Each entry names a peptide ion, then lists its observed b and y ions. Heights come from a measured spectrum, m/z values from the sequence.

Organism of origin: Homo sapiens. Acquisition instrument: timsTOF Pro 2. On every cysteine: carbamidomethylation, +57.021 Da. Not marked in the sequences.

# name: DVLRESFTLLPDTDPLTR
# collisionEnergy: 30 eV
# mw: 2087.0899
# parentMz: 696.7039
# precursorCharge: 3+
n | peak_mz | abundance | ion
:--- | :--- | :--- | :---
1 | 457.733 | 982 | y8(2+)
2 | 474.743 | 923 | b8(2+)
3 | 486.303 | 520 | y4
4 | 531.285 | 999 | b9(2+)
5 | 601.330 | 428 | y5
6 | 702.378 | 722 | y6
7 | 817.405 | 579 | y7
8 | 847.431 | 420 | b7
9 | 914.458 | 395 | y8
10 | 948.479 | 546 | b8
11 | 1027.542 | 462 | y9
12 | 1061.563 | 361 | b9
13 | 1140.626 | 285 | y10
14 | 1174.647 | 319 | b10

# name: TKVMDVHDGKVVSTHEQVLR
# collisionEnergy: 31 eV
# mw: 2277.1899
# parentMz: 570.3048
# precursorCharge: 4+
n | peak_mz | abundance | ion
:--- | :--- | :--- | :---
1 | 230.150 | 233 | b2
2 | 288.203 | 223 | y2
3 | 329.218 | 318 | b3
4 | 387.271 | 204 | y3
5 | 391.219 | 493 | y6(2+)
6 | 441.743 | 297 | y7(2+)
7 | 460.259 | 193 | b4
8 | 463.724 | 337 | b8(2+)
9 | 485.259 | 387 | y8(2+)
10 | 515.330 | 808 | y4
11 | 534.793 | 193 | y9(2+)
12 | 556.282 | 188 | b10(2+)
13 | 575.286 | 344 | b5
14 | 584.328 | 517 | y10(2+)
15 | 644.373 | 543 | y5
16 | 648.375 | 204 | y11(2+)
17 | 655.350 | 191 | b12(2+)
18 | 674.354 | 244 | b6
19 | 676.886 | 482 | y12(2+)
20 | 734.399 | 437 | y13(2+)
21 | 749.390 | 167 | b14(2+)
22 | 781.432 | 999 | y6
23 | 802.929 | 973 | y14(2+)
24 | 852.463 | 159 | y15(2+)
25 | 882.441 | 191 | b16(2+)
26 | 882.479 | 337 | y7
27 | 909.977 | 236 | y16(2+)
28 | 926.440 | 24 | b8
29 | 969.511 | 464 | y8
30 | 975.497 | 101 | y17(2+)
31 | 1025.031 | 146 | y18(2+)
32 | 1068.580 | 24 | y9
33 | 1111.556 | 156 | b10
34 | 1167.648 | 26 | y10
35 | 1352.765 | 159 | y12
36 | 1467.791 | 106 | y13

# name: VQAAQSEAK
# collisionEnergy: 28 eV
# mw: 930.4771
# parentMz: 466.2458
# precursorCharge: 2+
n | peak_mz | abundance | ion
:--- | :--- | :--- | :---
1 | 299.171 | 825 | b3
2 | 434.225 | 362 | y4
3 | 562.283 | 530 | y5
4 | 633.320 | 248 | y6
5 | 704.357 | 999 | y7
6 | 832.416 | 456 | y8

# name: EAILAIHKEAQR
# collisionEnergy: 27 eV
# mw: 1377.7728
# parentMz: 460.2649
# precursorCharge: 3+
n | peak_mz | abundance | ion
:--- | :--- | :--- | :---
1 | 316.180 | 190 | y5(2+)
2 | 374.215 | 146 | y3
3 | 384.709 | 605 | y6(2+)
4 | 427.255 | 139 | b4
5 | 441.251 | 225 | y7(2+)
6 | 476.770 | 683 | y8(2+)
7 | 503.257 | 350 | y4
8 | 503.290 | 171 | b9(2+)
9 | 533.312 | 577 | y9(2+)
10 | 589.854 | 382 | y10(2+)
11 | 625.372 | 135 | y11(2+)
12 | 631.352 | 999 | y5
13 | 768.411 | 632 | y6
14 | 881.495 | 137 | y7
15 | 952.532 | 158 | y8
16 | 1065.616 | 93 | y9

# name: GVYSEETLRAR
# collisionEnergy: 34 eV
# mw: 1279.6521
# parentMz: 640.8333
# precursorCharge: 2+
n | peak_mz | abundance | ion
:--- | :--- | :--- | :---
1 | 246.156 | 999 | y2
2 | 407.193 | 677 | b4
3 | 616.389 | 788 | y5
4 | 665.278 | 100 | b6
5 | 745.432 | 677 | y6
6 | 766.325 | 500 | b7
7 | 874.474 | 599 | y7
8 | 879.409 | 111 | b8
9 | 961.506 | 577 | y8
10 | 1035.510 | 100 | b9
11 | 1106.548 | 566 | b10
12 | 1124.569 | 122 | y9

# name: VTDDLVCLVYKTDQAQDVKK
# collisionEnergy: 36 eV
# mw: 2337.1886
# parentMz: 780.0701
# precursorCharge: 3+
n | peak_mz | abundance | ion
:--- | :--- | :--- | :---
1 | 275.208 | 634 | y2
2 | 431.177 | 617 | b4
3 | 489.303 | 763 | y4
4 | 544.261 | 731 | b5
5 | 580.817 | 512 | y10(2+)
6 | 617.362 | 918 | y5
7 | 643.330 | 341 | b6
8 | 662.349 | 495 | y11(2+)
9 | 688.399 | 422 | y6
10 | 711.883 | 520 | y12(2+)
11 | 761.877 | 569 | b13(2+)
12 | 768.425 | 471 | y13(2+)
13 | 816.457 | 73 | y7
14 | 848.440 | 999 | y14(2+)
15 | 897.975 | 918 | y15(2+)
16 | 916.444 | 926 | b8
17 | 931.484 | 341 | y8
18 | 954.517 | 390 | y16(2+)
19 | 1012.030 | 495 | y17(2+)
20 | 1032.532 | 422 | y9
21 | 1069.544 | 853 | y18(2+)
22 | 1120.067 | 503 | y19(2+)
23 | 1160.627 | 382 | y10
24 | 1178.576 | 910 | b10
25 | 1323.690 | 966 | y11

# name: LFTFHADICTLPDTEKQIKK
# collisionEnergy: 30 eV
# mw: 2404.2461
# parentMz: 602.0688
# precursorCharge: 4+
n | peak_mz | abundance | ion
:--- | :--- | :--- | :---
1 | 388.292 | 999 | y3
2 | 473.245 | 500 | b8(2+)
3 | 516.350 | 197 | y4
4 | 543.811 | 954 | y9(2+)
5 | 644.445 | 628 | y5
6 | 650.877 | 492 | y11(2+)
7 | 717.372 | 484 | b6
8 | 730.893 | 628 | y12(2+)
9 | 766.366 | 182 | b13(2+)
10 | 832.399 | 431 | b7
11 | 844.948 | 379 | y14(2+)
12 | 874.536 | 295 | y7
13 | 945.459 | 568 | b16(2+)
14 | 945.483 | 394 | b8
15 | 948.996 | 394 | y16(2+)
16 | 989.563 | 386 | y8
17 | 1022.530 | 401 | y17(2+)
18 | 1086.615 | 242 | y9
19 | 1199.699 | 454 | y10
20 | 1206.561 | 272 | b10